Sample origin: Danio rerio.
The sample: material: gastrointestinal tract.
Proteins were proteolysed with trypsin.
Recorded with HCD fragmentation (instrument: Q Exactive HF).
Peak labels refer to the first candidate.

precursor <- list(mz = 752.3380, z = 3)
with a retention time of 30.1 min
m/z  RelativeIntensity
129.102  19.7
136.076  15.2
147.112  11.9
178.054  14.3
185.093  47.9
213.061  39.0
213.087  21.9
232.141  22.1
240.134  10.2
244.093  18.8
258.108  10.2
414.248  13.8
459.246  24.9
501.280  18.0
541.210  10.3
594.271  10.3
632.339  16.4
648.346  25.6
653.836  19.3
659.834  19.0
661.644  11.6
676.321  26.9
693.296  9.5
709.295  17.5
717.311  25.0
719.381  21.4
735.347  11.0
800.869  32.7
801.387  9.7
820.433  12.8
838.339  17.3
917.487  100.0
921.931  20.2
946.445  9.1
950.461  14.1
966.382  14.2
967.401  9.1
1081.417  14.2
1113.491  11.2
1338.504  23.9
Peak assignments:
- 185.093: int. SP
- 240.134: int. PAA
- 244.093: int. QD
- 258.108: int. EQ
- 414.248: y4
- 459.246: y9^2
- 501.280: y5
- 541.210: b9^2
- 594.271: b5
- 648.346: y6
- 709.295: b6
- 719.381: y7
- 820.433: y8
- 838.339: b7
- 917.487: y9
- 966.382: b8
- 1081.417: b9
- 1338.504: b11
Sequence: (+27.99)-NHNSIDEQDQEPTAFSPAAR
Confidence: 0.60
Other possibilities: NHNS(+27.99)IDEQDQEPTAFSPAAR (0.25); other (0.15)
Localization is not certain.
Protein match: Lysosomal alpha-glucosidase isoform X1 (gaa2, A0A8M3AXU8)
Location: 705-724
Organism: Danio rerio
Measured neutral mass: 2253.992 Da